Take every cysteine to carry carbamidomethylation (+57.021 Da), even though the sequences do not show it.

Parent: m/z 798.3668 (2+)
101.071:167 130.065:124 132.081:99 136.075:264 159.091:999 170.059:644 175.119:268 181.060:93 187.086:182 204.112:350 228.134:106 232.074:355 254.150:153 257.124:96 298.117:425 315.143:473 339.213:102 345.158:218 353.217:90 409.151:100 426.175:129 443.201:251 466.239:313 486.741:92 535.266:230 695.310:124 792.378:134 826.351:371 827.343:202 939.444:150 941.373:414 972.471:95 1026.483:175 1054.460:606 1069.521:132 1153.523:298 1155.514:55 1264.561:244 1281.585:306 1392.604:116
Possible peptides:
1. WQQVIDMNDYQR - 0.99
Chemical formula: C69H102N20O22S; Theoretical neutral mass: 1594.7198 Da; Backbone bonds with an ion: 8 of 11; Protein: UDP-glucose 6-dehydrogenase (UGDH, O60701); Location: 300-311; Precursor neutral mass: 1594.719 Da; Stretches of unproven order: W1-Q2, N8-D9, Y10-Q11
Labelled peaks:
m/z 101.071: Imm-Q
m/z 136.075: Imm-Y
m/z 159.091: Imm-W
m/z 175.119: y1
m/z 228.134: internal QV
m/z 257.124: internal QQ
m/z 298.117: b2-NH3
m/z 315.143: b2
m/z 426.175: b3-NH3
m/z 443.201: b3
m/z 466.239: y3
m/z 695.310: y5
m/z 826.351: y6
m/z 941.373: y7
m/z 1054.460: y8
m/z 1153.523: y9
m/z 1264.561: y10-NH3
m/z 1281.585: y10
m/z 1392.604: y11-NH3

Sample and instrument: The specimen is from Homo sapiens. The sample: run type: fraction series; strain: MHCC97H; material: cells; health: hepatocellular carcinoma; method: Q Exactive, data-dependent LC-MS/MS. Fragmented using HCD.